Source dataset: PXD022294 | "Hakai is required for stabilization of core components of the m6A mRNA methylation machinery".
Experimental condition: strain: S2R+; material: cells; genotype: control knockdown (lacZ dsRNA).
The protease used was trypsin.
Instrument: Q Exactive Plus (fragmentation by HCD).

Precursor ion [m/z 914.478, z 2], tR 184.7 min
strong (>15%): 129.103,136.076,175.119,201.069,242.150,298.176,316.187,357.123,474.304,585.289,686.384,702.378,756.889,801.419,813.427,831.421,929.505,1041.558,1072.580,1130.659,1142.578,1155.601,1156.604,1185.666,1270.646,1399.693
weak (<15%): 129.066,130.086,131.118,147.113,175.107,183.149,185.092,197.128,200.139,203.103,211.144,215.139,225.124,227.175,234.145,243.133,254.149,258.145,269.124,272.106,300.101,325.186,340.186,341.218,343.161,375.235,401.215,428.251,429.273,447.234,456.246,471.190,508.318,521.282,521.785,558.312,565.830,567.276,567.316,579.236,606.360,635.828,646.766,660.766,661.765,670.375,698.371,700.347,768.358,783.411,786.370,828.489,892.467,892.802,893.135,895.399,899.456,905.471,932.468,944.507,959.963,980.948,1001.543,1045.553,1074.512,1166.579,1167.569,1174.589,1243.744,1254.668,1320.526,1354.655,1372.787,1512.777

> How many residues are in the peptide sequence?
The peptide is 15 residues long.

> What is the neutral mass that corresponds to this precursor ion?
By the relation M = (m/z − 1.00728) × 2, M is 1826.941 Da.

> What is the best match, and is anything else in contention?
TTILEC(+125.05)LKDPDVSIR 99%

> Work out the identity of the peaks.
mz,ion
175.119,y(1)
375.235,y(3)
474.304,y(4)
686.384,y(6)
929.505,y(8)
1270.646,y(10)
635.828,y(10)²⁺
1399.693,y(11)
700.347,y(11)²⁺
1512.777,y(12)
756.889,y(12)²⁺
813.427,y(13)²⁺
203.103,b(2)
316.187,b(3)
429.273,b(4)
558.312,b(5)
786.370,b(6)
899.456,b(7)
1142.578,b(9)
1354.655,b(11)
456.246,y(8)-H2O²⁺
185.092,b(2)-H2O
298.176,b(3)-H2O
768.358,b(6)-H2O
175.107,a(2)
905.471,prec-H2O²⁺
197.128,TI-H2O internal
215.139,TI internal
225.124,LE-H2O internal
227.175,IL internal
243.133,LE internal
471.190,LEC(+125.05) internal

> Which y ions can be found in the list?
y1, y3, y4, y6, y8, y10, y11, y12 and y13.

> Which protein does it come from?
AP-1 complex subunit gamma (AP-1gamma, Q7KVR8), residues 395 to 409.

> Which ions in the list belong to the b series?
b2, b3, b4, b5, b6, b7, b9 and b11.

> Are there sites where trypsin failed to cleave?
1, after K8.